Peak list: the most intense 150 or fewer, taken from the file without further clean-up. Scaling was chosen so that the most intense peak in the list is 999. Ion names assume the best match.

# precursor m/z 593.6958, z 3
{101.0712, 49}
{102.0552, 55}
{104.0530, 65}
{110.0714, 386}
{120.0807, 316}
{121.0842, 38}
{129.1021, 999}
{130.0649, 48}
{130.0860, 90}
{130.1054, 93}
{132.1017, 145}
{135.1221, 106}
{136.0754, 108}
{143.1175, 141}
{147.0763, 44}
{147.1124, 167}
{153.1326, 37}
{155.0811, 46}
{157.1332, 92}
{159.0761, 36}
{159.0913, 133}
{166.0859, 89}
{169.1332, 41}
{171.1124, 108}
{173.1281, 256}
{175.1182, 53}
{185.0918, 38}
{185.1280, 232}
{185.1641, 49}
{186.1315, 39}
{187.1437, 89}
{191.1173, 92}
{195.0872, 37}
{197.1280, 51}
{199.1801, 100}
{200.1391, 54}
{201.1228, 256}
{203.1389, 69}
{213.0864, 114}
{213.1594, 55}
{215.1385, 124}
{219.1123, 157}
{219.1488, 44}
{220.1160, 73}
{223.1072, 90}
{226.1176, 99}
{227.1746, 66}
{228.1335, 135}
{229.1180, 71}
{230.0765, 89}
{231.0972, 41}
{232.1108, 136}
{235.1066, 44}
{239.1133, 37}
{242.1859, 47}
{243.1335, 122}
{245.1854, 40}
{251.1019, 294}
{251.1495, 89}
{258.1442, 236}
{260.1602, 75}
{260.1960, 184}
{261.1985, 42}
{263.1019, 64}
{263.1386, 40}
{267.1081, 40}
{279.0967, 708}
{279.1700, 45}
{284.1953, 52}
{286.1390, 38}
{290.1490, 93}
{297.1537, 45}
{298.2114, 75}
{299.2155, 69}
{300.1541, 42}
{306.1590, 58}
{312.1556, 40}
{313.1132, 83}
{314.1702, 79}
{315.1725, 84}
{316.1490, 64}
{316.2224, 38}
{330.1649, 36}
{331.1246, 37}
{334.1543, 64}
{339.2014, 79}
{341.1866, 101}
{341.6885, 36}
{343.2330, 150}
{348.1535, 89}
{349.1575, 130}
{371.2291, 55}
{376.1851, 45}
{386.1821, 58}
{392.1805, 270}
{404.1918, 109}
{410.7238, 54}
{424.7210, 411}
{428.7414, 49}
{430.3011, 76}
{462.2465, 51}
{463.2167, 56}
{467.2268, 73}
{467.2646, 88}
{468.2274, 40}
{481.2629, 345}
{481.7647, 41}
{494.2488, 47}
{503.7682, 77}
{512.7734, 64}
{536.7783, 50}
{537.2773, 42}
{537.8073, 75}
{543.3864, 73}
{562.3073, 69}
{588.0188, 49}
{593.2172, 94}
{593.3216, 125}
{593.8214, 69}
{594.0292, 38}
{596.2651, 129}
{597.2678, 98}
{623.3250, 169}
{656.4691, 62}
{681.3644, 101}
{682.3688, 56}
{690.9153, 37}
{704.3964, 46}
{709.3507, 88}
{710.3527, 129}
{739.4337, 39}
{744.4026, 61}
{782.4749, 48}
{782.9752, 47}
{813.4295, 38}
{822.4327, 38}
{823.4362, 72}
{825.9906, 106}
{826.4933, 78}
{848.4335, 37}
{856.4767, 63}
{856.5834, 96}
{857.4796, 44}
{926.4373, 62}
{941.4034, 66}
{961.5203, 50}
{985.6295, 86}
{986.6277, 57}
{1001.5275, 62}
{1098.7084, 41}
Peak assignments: imm(E) (102.0552), imm(H) (110.0714), y1-H2O (129.1021), y1-NH3 (130.0860), y1-H2O isotope (130.1054), y1 (147.1124), y3++ (187.1437), y2-H2O (242.1859), y2 (260.1960), y2 isotope (261.1985), b7++ (341.1866), b7++ isotope (341.6885), y4 (430.3011), b9++ (462.2465), b10-H2O++ (503.7682), b10++ (512.7734), y5 (543.3864), b11++ (562.3073), prec-NH3+++ (588.0188), y6 (656.4691), b7 (681.3644), b7 isotope (682.3688), y15++ (782.4749), y15++ isotope (782.9752), y16++ (825.9906), y16++ isotope (826.4933), y8 (856.5834), y9 (985.6295), y9 isotope (986.6277), y10 (1098.7084)
Rank 1: KSALSGHLETVILGLLK
Confidence: high, 99%
Elemental formula: C81H143N21O23
Calculated mass: 1778.0666 Da
Explained intensity: 24%
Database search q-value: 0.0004
From protein: Annexin A2 (Anxa2, P07356)
Location: 88-104
Species: Mus musculus
Observed mass: 1778.066 Da
Termini: one end was not made by the enzyme

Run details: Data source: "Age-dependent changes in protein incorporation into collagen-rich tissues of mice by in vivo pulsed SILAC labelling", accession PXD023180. organism=Mus musculus. Experimental condition: treatment: pulsed SILAC heavy lysine diet. Digestion was done with trypsin. Precursors were fragmented using HCD.